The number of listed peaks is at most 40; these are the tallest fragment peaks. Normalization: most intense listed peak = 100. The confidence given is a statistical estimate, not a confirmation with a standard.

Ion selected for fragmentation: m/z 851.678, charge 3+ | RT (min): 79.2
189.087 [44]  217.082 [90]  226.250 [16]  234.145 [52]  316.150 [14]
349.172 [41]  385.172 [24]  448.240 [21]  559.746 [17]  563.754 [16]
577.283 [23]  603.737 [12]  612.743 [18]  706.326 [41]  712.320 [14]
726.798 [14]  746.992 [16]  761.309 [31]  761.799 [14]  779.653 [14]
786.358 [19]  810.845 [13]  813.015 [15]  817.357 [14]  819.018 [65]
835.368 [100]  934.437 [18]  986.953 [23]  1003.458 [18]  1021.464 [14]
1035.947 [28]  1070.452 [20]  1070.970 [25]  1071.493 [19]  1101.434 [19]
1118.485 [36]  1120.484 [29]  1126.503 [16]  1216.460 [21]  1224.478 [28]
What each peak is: y7 (835.368), b2 (217.082), parent-H3PO4^3+ (819.018), y2 (234.145), a2 (189.087), y6 (706.326), y3 (349.172), y10-H3PO4 (1118.485), b13-H3PO4^2+ (761.309), b10 (1224.478), y17^2+ (1035.947), b4-H3PO4 (385.172), y5 (577.283), y17-H3PO4^2+ (986.953), y4 (448.240), y10 (1216.460), y18-H3PO4^2+ (1070.452), y9 (1101.434), b10^2+ (612.743), y8 (934.437), y9-H3PO4 (1003.458), y10-H3PO4^2+ (559.746), b10-H3PO4^2+ (563.754), b10-H3PO4 (1126.503), b12^2+ (726.798), y19^3+ (779.653), b3 (316.150), y7-H2O (817.357), b14-H3PO4^2+ (810.845), b10-H2O^2+ (603.737)
Sequence: SEVS[+79.9663]PERETELDS[+79.9663]VEEEVDSK (high)
Modifications: phosphorylation on S4 and phosphorylation on S13 | Elemental formula: C97H159N25O51P2 | Calculated monoisotopic mass: 2552.0092 Da | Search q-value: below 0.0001 | Residues whose order the peaks leave open: S1-E2, P5-E10, S20-K21

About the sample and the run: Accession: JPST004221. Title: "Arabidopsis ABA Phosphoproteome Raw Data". The sample derives from Arabidopsis thaliana. Conditions of this sample: strain: Col-0; genotype: wild type; material: root; treatment: abscisic acid (ABA); dose: 50 µM; time: 0 min; extract: phosphopeptide enrichment (HAMMOC). The proteins underwent trypsin digestion. Mass spectrometer: Q Exactive. Fragmentation method: HCD.